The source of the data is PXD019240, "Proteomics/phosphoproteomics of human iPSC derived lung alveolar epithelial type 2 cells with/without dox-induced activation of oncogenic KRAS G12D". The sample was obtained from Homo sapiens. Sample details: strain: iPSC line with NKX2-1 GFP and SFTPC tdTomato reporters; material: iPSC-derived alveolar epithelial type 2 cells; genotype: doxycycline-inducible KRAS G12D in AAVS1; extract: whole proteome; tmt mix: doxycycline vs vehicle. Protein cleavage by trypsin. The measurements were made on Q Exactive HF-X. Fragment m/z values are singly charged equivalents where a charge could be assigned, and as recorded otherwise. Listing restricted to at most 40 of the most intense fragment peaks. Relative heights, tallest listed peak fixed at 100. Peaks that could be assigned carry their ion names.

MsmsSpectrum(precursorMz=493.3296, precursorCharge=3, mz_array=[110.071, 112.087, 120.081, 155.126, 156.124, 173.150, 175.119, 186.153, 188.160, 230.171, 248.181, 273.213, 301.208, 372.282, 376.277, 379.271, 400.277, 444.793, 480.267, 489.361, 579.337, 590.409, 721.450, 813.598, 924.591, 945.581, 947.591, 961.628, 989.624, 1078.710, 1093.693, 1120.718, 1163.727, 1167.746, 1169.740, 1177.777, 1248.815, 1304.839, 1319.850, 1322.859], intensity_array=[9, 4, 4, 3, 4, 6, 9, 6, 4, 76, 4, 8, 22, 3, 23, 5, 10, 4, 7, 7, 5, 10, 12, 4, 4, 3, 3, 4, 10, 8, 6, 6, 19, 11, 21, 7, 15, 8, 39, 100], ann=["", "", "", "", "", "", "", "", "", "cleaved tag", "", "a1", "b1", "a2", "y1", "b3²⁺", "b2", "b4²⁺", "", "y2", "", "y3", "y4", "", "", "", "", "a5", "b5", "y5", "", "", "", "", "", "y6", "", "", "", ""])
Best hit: (+229.16)-AVK(+229.16)MTLK(+229.16)
How sure: near certain
Alternatives: none
Elemental formula: C59[13C]12H127N12[15N]3O15S
Monoisotopic mass: 1476.9670 Da
Precursor mass error: -0.0 ppm
Bonds covered: 6 of 6
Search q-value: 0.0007
Protein: Small nuclear ribonucleoprotein Sm D1 (SNRPD1, P62314)
Location: 42-48
Species: Homo sapiens
Measured neutral mass: 1476.967 Da